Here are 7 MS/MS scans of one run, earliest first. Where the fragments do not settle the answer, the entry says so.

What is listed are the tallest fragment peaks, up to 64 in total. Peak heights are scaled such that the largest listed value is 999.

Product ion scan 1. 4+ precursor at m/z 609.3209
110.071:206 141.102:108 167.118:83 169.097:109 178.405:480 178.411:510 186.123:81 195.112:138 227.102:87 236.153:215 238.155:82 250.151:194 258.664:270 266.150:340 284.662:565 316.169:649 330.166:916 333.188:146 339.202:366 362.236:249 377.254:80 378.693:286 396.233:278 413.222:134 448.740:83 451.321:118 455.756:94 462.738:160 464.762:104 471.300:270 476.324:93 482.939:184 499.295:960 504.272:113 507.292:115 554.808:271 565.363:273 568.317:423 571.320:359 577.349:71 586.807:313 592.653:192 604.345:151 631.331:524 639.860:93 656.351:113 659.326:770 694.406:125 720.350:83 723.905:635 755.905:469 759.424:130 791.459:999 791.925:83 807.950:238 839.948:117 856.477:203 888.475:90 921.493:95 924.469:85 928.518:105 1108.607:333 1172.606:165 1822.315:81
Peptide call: (tmtpro)-GHC(cam)PPAPAK(ac)PM(ox)HPENK(tmtpro) (confidence 0.80); another sequence or form (confidence 0.20)
Neutral mass: 2433.254 Da
Fragment ions: 791.459 [y4], 499.295 [b2], 330.166 [b3++], 659.326 [b3], 723.905 [y10-CH4SO++], 631.331 [a3], 755.905 [y10++], 339.202 [internal-PAK(ac)], 266.150 [internal-PPA], 1108.607 [y7-CH4SO], 586.807 [y7++], 378.693 [b4++], 396.233 [y4++], 565.363 [y2], 554.808 [y7-CH4SO++], 471.300 [a2], 362.236 [b1], 807.950 [y12-CH4SO++], 110.071 [H immonium], 856.477 [y13-CH4SO++], 250.151 [b2++], 592.653 [y13+++], 1172.606 [y7], 462.738 [b6++], 604.345 [internal-PPAPAK(ac)], 195.112 [internal-PP], 694.406 [y3], 451.321 [y1], 839.948 [y12++], 507.292 [internal-PAPAK(ac)], 504.272 [y10+++], 169.097 [internal-PA], 141.102 [internal-PA-CO], 928.518 [y5], 464.762 [y5++], 455.756 [y5-H2O++], 888.475 [y13++], 227.102 [internal-PE], 924.469 [b6], 167.118 [internal-PP-CO], 720.350 [internal-PAK(ac)PM(ox)H]

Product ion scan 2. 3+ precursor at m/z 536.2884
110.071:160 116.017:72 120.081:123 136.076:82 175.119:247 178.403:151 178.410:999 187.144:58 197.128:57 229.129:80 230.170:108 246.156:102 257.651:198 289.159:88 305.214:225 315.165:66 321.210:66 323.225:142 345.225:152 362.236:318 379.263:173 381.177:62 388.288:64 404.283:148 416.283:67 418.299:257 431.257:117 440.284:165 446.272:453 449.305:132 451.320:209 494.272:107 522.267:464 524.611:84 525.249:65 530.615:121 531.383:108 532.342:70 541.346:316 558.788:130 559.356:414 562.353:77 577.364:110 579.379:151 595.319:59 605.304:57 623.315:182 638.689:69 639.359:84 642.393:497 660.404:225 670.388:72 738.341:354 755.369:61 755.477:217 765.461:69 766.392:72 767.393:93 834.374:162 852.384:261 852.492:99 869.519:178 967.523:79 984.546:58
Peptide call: not identified
Neutral mass: 1605.843 Da

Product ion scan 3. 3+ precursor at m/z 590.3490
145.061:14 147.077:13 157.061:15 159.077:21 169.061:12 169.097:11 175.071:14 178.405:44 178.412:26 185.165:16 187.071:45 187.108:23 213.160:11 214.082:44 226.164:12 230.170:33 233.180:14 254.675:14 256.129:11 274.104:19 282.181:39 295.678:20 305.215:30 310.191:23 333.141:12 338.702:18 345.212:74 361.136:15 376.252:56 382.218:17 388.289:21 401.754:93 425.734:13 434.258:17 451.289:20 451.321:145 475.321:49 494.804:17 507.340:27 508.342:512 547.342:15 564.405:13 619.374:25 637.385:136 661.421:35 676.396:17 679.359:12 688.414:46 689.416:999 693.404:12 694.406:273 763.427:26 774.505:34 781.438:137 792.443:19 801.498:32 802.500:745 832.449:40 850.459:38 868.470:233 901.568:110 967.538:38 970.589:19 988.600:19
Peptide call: (tmtpro)-AVDVLVSSGEGK(tmtpro) (confidence 0.99)
Modified residues: a TMTpro tag on the N-terminus and a TMTpro tag on K12; Theoretical neutral mass: 1768.0228 Da; Neutral mass: 1768.025 Da
Fragment ions: 689.416 [b4], 802.500 [b5], 508.342 [y2], 694.406 [y4], 868.470 [y6], 451.321 [y1], 781.438 [y5], 637.385 [y3], 901.568 [b6], 376.252 [b1], 475.321 [b2], 187.071 [internal-GE], 850.459 [y6-H2O], 967.538 [y7], 661.421 [a4], 774.505 [a5], 305.215 [whole tag], 763.427 [y5-H2O], 619.374 [y3-H2O], 310.191 [y3-H2O++], 187.108 [internal-VS], 159.077 [internal-GE-CO], 970.589 [b7-H2O], 988.600 [b7], 274.104 [internal-SGE], 338.702 [y4-H2O++], 676.396 [y4-H2O], 382.218 [y5-H2O++], 185.165 [internal-VL-CO], 361.136 [internal-SSGE], 157.061 [internal-SS-H2O], 145.061 [internal-SG], 175.071 [internal-SS], 254.675 [y2++], 147.077 [internal-SS-CO], 425.734 [y6-H2O++], 169.061 [internal-GE-H2O], 226.164 [y1++], 169.097 [internal-VS-H2O], 213.160 [internal-VL]

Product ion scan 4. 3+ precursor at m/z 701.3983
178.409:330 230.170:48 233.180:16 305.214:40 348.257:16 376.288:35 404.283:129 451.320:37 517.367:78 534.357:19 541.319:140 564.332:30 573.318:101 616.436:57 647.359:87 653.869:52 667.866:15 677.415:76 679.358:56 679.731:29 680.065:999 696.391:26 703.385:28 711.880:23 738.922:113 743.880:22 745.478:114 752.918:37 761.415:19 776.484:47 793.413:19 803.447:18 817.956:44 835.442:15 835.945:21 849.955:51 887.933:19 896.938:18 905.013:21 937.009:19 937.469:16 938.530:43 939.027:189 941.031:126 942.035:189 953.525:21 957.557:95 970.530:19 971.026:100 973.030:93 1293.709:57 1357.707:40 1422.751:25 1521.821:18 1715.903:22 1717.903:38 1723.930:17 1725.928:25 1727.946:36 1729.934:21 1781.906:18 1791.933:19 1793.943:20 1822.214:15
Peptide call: none found
Neutral mass: 2101.173 Da

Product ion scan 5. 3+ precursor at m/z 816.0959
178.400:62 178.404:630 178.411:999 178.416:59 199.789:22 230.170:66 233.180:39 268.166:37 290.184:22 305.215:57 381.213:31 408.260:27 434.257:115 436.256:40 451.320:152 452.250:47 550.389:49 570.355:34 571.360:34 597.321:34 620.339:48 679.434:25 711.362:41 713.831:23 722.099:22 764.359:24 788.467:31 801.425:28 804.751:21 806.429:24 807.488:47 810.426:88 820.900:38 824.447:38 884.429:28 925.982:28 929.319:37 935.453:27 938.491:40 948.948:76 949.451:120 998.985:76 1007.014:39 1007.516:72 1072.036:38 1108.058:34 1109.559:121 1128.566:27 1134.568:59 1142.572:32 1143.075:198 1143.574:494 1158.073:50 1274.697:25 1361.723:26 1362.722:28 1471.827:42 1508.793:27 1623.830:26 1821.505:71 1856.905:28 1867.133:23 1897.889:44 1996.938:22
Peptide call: unassigned
Neutral mass: 2445.266 Da

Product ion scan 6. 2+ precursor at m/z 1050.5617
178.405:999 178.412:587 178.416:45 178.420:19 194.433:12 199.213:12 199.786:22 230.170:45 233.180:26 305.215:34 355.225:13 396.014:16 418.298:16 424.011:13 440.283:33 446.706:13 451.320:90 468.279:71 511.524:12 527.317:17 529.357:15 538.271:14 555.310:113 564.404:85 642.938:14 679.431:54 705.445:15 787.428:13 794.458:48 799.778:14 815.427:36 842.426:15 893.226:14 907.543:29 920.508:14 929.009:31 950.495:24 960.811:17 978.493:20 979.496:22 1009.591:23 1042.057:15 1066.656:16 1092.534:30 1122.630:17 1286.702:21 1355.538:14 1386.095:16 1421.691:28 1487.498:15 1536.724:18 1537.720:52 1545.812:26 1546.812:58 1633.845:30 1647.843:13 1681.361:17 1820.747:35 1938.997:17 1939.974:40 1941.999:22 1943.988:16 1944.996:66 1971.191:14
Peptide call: (tmtpro)-YSPYYNTIDDLK(tmtpro) (confidence 0.99)
Modified residues: a TMTpro tag on the N-terminus and a TMTpro tag on K12; Theoretical neutral mass: 2099.1072 Da; Neutral mass: 2099.109 Da
Fragment ions: 555.310 [b2], 451.320 [y1], 564.404 [y2], 468.279 [b1], 679.431 [y3], 794.458 [y4], 815.427 [b4], 305.215 [whole tag], 440.283 [a1], 1092.534 [b6], 907.543 [y5], 1421.691 [b9], 1545.812 [y10], 950.495 [a5], 979.496 [b5 13C], 978.493 [b5], 1536.724 [b10], 527.317 [a2], 1122.630 [y7], 1042.057 [p-NH3++], 787.428 [a4]

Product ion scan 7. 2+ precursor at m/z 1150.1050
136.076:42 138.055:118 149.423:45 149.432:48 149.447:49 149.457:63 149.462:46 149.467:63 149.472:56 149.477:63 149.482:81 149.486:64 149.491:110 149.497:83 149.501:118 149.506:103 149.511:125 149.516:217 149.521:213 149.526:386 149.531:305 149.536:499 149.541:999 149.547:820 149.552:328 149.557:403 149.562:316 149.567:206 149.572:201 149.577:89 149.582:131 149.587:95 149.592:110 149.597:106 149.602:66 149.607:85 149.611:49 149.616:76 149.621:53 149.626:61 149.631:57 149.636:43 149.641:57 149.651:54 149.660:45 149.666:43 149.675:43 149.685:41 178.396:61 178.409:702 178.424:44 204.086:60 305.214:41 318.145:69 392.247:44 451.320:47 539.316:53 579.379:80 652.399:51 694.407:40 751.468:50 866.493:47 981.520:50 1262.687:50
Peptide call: (tmtpro)-SFLVDDYTFNVDQK(tmtpro) (confidence 0.85); another sequence or form (confidence 0.15)
Modified residues: a TMTpro tag on the N-terminus and a TMTpro tag on K14; Theoretical neutral mass: 2298.2029 Da; Neutral mass: 2298.195 Da
Fragment ions: 579.379 [y2], 539.316 [b2], 652.399 [b3], 981.520 [b6], 751.468 [b4], 451.320 [y1], 866.493 [b5], 392.247 [b1], 136.076 [Y immonium], 305.214 [whole tag], 694.407 [y3]

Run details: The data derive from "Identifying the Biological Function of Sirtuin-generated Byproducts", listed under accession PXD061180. Sample origin: Homo sapiens. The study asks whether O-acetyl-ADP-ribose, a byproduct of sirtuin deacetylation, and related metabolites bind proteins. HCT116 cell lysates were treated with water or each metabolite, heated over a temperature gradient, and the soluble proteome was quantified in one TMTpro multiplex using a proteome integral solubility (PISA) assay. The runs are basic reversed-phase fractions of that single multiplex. The sample: strain: HCT116; material: cell lysate; extract: soluble fraction after 48-58 °C heat gradient; multiplexed treatments: water control, O-acetyl-ADP-ribose, ADP-ribose, nicotinamide, NAD, AMP (1 mM each). Proteolytic enzyme: trypsin. Acquisition: HCD on Orbitrap Fusion Lumos.